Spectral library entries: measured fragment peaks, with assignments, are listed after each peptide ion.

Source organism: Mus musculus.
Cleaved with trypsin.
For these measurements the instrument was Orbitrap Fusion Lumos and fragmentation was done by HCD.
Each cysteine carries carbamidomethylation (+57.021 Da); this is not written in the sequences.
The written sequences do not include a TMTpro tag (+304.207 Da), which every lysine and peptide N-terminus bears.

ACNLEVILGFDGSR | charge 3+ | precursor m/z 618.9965
```text
101.071(3.83)
102.055(13.71) "imm. E"
104.053(9.37)
120.081(9.14) "imm. F"
136.075(3.54)
175.119(11.19) "y1"
178.254(5.39)
178.264(14.81)
183.113(3.60)
184.073(6.78)
185.165(6.84)
187.144(4.29)
199.181(4.83)
201.123(12.87) "internal EV-CO"
203.067(5.55)
210.025(5.91)
212.103(3.57)
215.139(9.09) "internal LE-CO"
217.082(3.77)
229.118(7.78) "internal EV"
230.114(19.19)
230.170(6.42)
233.096(6.30)
243.134(5.26) "internal LE"
244.680(12.29)
261.090(10.99)
268.645(7.29)
268.681(15.08)
280.162(8.72)
296.088(3.76)
301.161(3.66) "y3-H2O"
302.146(3.96) "y3-NH3"
302.712(4.47)
305.215(25.76) "whole tag"
314.098(8.78)
316.150(4.12)
319.173(57.91) "y3"
322.189(5.59)
325.187(4.26)
325.666(16.08)
331.711(6.05)
332.109(8.57)
343.143(3.64)
343.198(4.53)
347.201(6.18)
359.697(10.82)
368.211(16.08)
376.252(30.91) "b1"
382.209(39.36)
387.286(3.83)
388.288(49.68)
399.188(4.54)
405.314(6.89)
418.298(5.87)
434.200(7.29) "y4"
438.218(9.12)
445.273(5.08)
446.730(28.76)
451.320(13.24)
461.306(6.36)
463.151(5.69)
516.346(6.07)
536.283(20.75) "b2"
544.344(5.75)
547.323(3.84)
555.295(4.84)
561.370(6.56)
564.351(40.14)
581.268(12.63) "y5"
610.318(6.71)
611.351(7.24)
621.263(5.69) "y6-NH3"
622.332(4.34) "a3"
638.290(100.00) "y6"
649.323(4.93)
650.326(96.14) "b3"
662.418(8.54)
693.393(19.78)
704.374(3.71)
705.418(6.27)
706.412(4.12)
735.414(4.19) "a4"
748.453(4.07)
751.374(64.99) "y7"
763.410(25.93) "b4"
780.426(7.29)
794.430(3.87)
795.425(4.65)
801.425(4.53)
836.454(7.35)
864.459(44.48) "y8"
877.442(5.21)
888.460(4.81)
891.451(6.98)
892.453(92.29) "b5"
895.453(60.11)
963.528(31.23) "y9"
991.521(43.87) "b6"
1008.535(7.83)
1092.569(10.68) "y10"
```
Confidence: confident, 99%

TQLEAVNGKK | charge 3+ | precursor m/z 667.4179
```text
110.071(4.11)
136.076(20.51)
146.060(4.69)
149.044(8.90)
149.123(4.15)
149.132(9.10)
149.141(12.47)
149.151(20.14)
149.161(10.87)
149.170(6.44)
167.055(13.18)
178.262(19.98)
184.073(5.12)
210.025(7.01)
221.084(6.26)
225.043(13.08)
230.170(41.69)
232.177(6.16)
233.092(7.60)
239.095(12.58)
250.119(29.93)
261.087(5.73)
278.114(4.41)
285.010(11.88)
299.061(8.32)
305.214(24.26) "whole tag"
323.225(13.65)
341.018(13.42)
355.070(23.69)
359.028(100.00)
362.235(4.09)
388.288(18.22)
406.262(17.45) "b1"
418.996(5.76)
429.090(15.48)
434.256(4.44)
451.320(35.02) "y1"
470.825(9.57) "y3^2"
522.357(4.05)
527.849(9.44) "y4^2"
534.321(21.90) "b2"
577.382(4.35) "y5^2"
605.212(6.75)
612.899(4.70) "y6^2"
619.414(4.18) "a3"
647.397(11.21)
661.411(7.25) "p-H2O^3"
661.741(11.58) "p-NH3^3"
677.423(4.80) "y7^2"
692.340(4.37)
694.875(4.27)
733.965(6.30) "y8^2"
744.495(4.25)
775.461(6.15) "b9^2"
776.449(27.04) "b4"
780.512(4.29)
786.527(4.71)
797.377(5.09)
797.883(6.35)
797.994(8.76) "y9^2"
803.913(6.49)
804.408(10.96)
839.410(4.46)
840.413(5.56)
841.414(5.97)
847.484(25.18) "b5"
848.508(12.40)
861.924(15.45)
877.524(4.30)
882.442(4.28)
886.034(10.12)
898.555(4.32)
899.578(5.18)
900.571(5.42)
907.552(4.60)
912.044(6.90)
913.547(19.89)
920.554(40.97)
922.057(62.48)
922.559(80.60)
940.647(8.44) "y3"
946.554(15.81) "b6"
955.440(6.04)
1054.689(14.09) "y4"
1060.600(7.43) "b7"
1068.660(4.05)
1069.682(4.31)
1224.797(5.40) "y6"
1615.956(4.35)
1668.952(4.27)
1670.983(4.18)
1672.990(4.61)
1674.973(4.62)
1679.959(10.74)
1681.963(8.88)
1683.994(6.15)
1685.974(15.30)
1687.991(21.04)
1690.013(18.68)
1691.993(17.94)
```
Confidence: confident, 99%

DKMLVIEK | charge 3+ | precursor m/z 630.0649
```text
102.055(6.91) "imm. E"
110.071(53.41)
120.081(7.04)
136.076(14.02)
155.093(6.67)
158.964(5.73)
175.119(16.39)
178.053(8.05)
178.259(58.44)
211.119(5.02)
226.083(7.32)
230.171(46.42)
250.265(4.55)
266.126(9.53)
301.113(6.65)
305.215(40.49) "whole tag"
311.171(4.74)
323.225(19.36)
327.263(4.61)
348.257(5.18)
355.070(5.07)
362.237(6.55)
365.726(4.62)
388.289(25.15)
390.300(5.67)
397.725(7.57)
405.226(4.84)
418.299(9.31)
420.243(16.04) "b1"
426.777(5.86) "b2^2"
433.273(12.99)
434.254(10.05)
442.767(16.97)
451.320(55.50) "y1"
452.256(8.55)
457.247(9.33)
465.255(4.67)
466.253(18.22)
474.766(30.34)
478.298(4.70)
489.776(4.68)
492.297(12.78) "b3^2"
498.285(22.95)
508.342(9.15)
516.311(12.84)
517.316(16.67)
517.366(8.74)
529.740(4.72)
530.282(18.82)
534.844(9.77)
548.336(6.06)
548.839(29.19) "b4^2"
555.306(6.48)
555.805(10.29)
564.798(5.47)
573.309(8.34)
580.309(16.04)
580.364(25.36) "y2"
587.304(12.24)
589.829(10.65)
598.374(27.85) "b5^2"
602.404(4.80)
635.389(5.29)
654.915(15.19) "b6^2"
677.399(7.61)
679.433(6.23)
693.392(12.72)
693.452(22.80) "y3"
712.436(5.15)
719.440(11.90) "b7^2"
730.444(25.51)
741.436(5.28)
776.432(8.99)
777.487(7.60)
792.517(22.30) "y4"
794.441(24.80)
795.500(9.89)
830.011(12.98)
830.101(4.99)
857.525(8.81)
864.526(24.61)
866.031(52.76)
866.532(100.00)
905.607(6.88) "y5"
939.542(5.61)
940.545(8.17)
983.588(6.19) "b3"
1038.616(7.08)
1039.616(9.02)
1040.597(5.25)
1100.557(6.79)
1152.693(5.06)
1195.740(5.80) "b5"
1312.823(7.56)
1501.887(5.88)
1567.908(8.31)
1573.926(22.25)
1575.930(21.30)
1577.942(14.63)
1579.941(8.52)
```
Confidence: confident, 99%